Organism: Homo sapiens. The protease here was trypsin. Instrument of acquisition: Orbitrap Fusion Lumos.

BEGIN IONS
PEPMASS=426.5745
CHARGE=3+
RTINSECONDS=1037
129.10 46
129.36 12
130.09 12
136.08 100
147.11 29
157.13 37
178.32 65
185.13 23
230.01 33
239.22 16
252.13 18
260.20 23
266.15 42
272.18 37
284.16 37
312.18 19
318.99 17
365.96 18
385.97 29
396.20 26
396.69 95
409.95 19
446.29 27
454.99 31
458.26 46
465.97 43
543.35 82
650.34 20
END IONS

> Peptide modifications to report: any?
No modification to report.

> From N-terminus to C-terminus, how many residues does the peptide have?
Residue count: 11.

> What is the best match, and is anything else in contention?
KTIDYNPSVIK
Probability: 99%

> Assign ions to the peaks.
y1 147.11
y2 260.20
y4 446.29
y5 543.35
y5++ 272.18
b4 458.26
y1-H2O 129.10
y1-NH3 130.09
internal-PSV-H2O 266.15
internal-PSV 284.16
Imm-Y 136.08

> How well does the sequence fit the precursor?
Compared with the calculated m/z (426.5748), the error amounts to -0.8 ppm.

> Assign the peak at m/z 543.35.
The peak at m/z 543.35 is y5: the last 5 residues (PSVIK), charge 1+.

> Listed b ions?
b4.